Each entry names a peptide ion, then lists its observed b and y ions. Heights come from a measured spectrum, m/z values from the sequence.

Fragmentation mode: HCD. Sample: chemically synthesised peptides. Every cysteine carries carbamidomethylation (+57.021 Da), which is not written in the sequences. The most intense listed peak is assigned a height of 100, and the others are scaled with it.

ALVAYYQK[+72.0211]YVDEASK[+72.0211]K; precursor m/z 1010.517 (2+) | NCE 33
147.113 [50] y1
185.128 [80] b2
284.197 [100] b3
347.229 [45] y2
355.234 [35] b4
434.261 [18] y3
505.298 [32] y4
749.368 [60] y6
848.436 [27] y7
1011.499 [69] y8
1211.615 [50] y9
1339.674 [33] y10
1502.737 [43] y11

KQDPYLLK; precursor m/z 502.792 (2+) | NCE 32
147.113 [100] y1
257.161 [8] b2
260.197 [44] y2
317.202 [1] y5²⁺
372.188 [36] b3
373.198 [7] b6²⁺
373.281 [9] y3
429.740 [1] b7²⁺
438.745 [1] y7²⁺
469.241 [5] b4
536.344 [1] y4
632.304 [22] b5
633.397 [74] y5
745.388 [35] b6
748.424 [26] y6
858.472 [23] b7
876.483 [26] y7

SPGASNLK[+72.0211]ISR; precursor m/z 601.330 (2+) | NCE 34
175.119 [18] y1
185.092 [23] b2
242.114 [31] b3
262.151 [14] y2
313.151 [14] b4
344.721 [1] y5²⁺
375.235 [18] y3
400.183 [2] b5
414.217 [3] b8²⁺
557.814 [52] y10²⁺
575.351 [29] y4
627.310 [2] b7
688.435 [18] y5
802.478 [27] y6
827.426 [1] b8
889.510 [77] y7
940.510 [2] b9
960.547 [29] y8
1017.569 [100] y9
1114.621 [5] y10

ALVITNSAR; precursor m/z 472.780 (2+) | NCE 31
175.119 [18] y1
185.128 [95] b2
246.156 [2] y2
274.643 [1] y5²⁺
284.197 [26] b3
331.185 [3] y6²⁺
333.188 [6] y3
380.719 [1] y7²⁺
397.281 [3] b4
447.231 [18] y4
498.329 [1] b5
548.279 [96] y5
661.363 [100] y6
699.404 [1] b7
760.431 [72] y7
873.515 [2] y8

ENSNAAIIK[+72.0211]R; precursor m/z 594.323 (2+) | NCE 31
175.119 [100] y1
244.093 [40] b2
331.125 [95] b3
375.235 [20] y2
488.319 [86] y3
516.205 [2] b5
601.403 [51] y4
672.440 [99] y5
700.326 [3] b7
743.477 [55] y6
857.520 [37] y7
944.552 [40] y8
1058.595 [2] y9

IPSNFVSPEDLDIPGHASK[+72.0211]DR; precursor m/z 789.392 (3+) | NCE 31
175.119 [52] y1
211.144 [33] b2
289.151 [2] y4²⁺
290.146 [10] y2
298.176 [7] b3
393.199 [23] y6²⁺
412.219 [7] b4
421.709 [1] y7²⁺
470.236 [42] y8²⁺
490.262 [13] y3
526.778 [23] y9²⁺
559.287 [36] b5
577.294 [10] y4
584.291 [2] y10²⁺
648.331 [30] y5
658.356 [15] b6
698.347 [3] y12²⁺
745.388 [18] b7
785.390 [9] y6
811.394 [13] y14²⁺
842.411 [18] y7
854.910 [4] y15²⁺
895.441 [2] b17²⁺
904.445 [1] y16²⁺
939.464 [100] y8
971.483 [11] b9
977.979 [2] y17²⁺
1052.548 [9] y9
1078.516 [1] y19²⁺
1086.510 [1] b10
1127.043 [3] y20²⁺
1167.575 [6] y10
1280.659 [3] y11
1314.621 [11] b12
1524.729 [1] y13
1524.758 [1] b14
1621.782 [3] y14

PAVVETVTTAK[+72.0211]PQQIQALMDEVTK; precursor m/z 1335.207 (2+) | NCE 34
147.113 [11] y1
169.097 [73] b2
248.160 [13] y2
268.166 [100] b3
347.229 [9] y3
367.234 [52] b4
476.271 [14] y4
496.277 [43] b5
591.298 [15] y5
597.324 [30] b6
696.393 [6] b7
722.339 [17] y6
797.440 [8] b8
835.423 [20] y7
906.460 [25] y8
1034.519 [17] y9
1147.603 [11] y10
1500.773 [68] y13
1700.889 [12] y14
1872.974 [7] y16
1974.021 [6] y17

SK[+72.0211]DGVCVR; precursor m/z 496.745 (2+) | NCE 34
175.119 [100] y1
274.187 [21] y2
288.155 [77] b2
403.182 [33] b3
460.204 [7] b4
533.286 [3] y4
590.308 [24] y5

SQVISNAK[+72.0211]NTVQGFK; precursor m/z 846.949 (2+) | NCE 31
147.113 [12] y1
216.098 [100] b2
294.181 [5] y2
315.166 [74] b3
351.203 [19] y3
428.250 [8] b4
479.261 [11] y4
497.272 [4] y8²⁺
515.282 [2] b5
578.330 [8] y5
589.812 [1] y10²⁺
629.325 [1] b6
679.377 [5] y6
700.362 [4] b7
773.897 [2] b14²⁺
793.420 [21] y7
803.433 [2] y14²⁺
900.479 [1] b8
993.536 [17] y8
1064.573 [12] y9
1178.616 [8] y10
1214.638 [1] b11
1265.648 [56] y11
1378.733 [13] y12
1477.801 [5] y13

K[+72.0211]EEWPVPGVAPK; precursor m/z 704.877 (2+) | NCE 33
147.113 [7] y1
244.166 [30] y2
315.203 [20] y3
330.166 [50] b2
382.737 [1] y8²⁺
414.271 [2] y4
421.208 [4] b6²⁺
459.209 [80] b3
471.293 [2] y5
568.345 [100] y6
645.288 [8] b4
667.414 [6] y7
742.341 [2] b5
764.466 [75] y8
841.409 [2] b6
950.546 [21] y9
995.483 [1] b8
1079.588 [16] y10
1094.552 [1] b9
1208.631 [5] y11

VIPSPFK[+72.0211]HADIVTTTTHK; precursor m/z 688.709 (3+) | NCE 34
147.113 [17] y1
213.160 [33] b2
284.172 [29] y2
344.685 [4] y6²⁺
385.219 [12] y3
394.219 [2] y7²⁺
486.267 [10] y4
582.806 [6] b10²⁺
587.315 [16] y5
612.323 [14] y11²⁺
688.362 [57] y6
688.882 [6] b12²⁺
712.381 [18] y12²⁺
785.915 [11] y13²⁺
787.431 [29] y7
834.441 [100] y14²⁺
877.957 [34] y15²⁺
900.515 [20] y8
926.484 [46] y16²⁺
1015.542 [33] y9
1086.579 [30] y10
1164.605 [9] b10
1223.638 [45] y11
1423.754 [6] y12
1570.822 [4] y13

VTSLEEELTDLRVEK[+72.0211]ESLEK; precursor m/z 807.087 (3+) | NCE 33
147.113 [41] y1
201.123 [77] b2
276.155 [31] y2
288.155 [16] b3
389.239 [10] y3
476.271 [25] y4
530.282 [7] b5
605.314 [20] y5
651.867 [44] y10²⁺
709.380 [8] y11²⁺
759.904 [21] y12²⁺
805.430 [12] y6
816.446 [37] y13²⁺
880.967 [40] y14²⁺
945.489 [65] y15²⁺
1010.010 [78] y16²⁺
1066.552 [38] y17²⁺
1110.068 [100] y18²⁺
1160.592 [33] y19²⁺
1302.726 [24] y10
1485.780 [9] b13
1614.822 [13] b14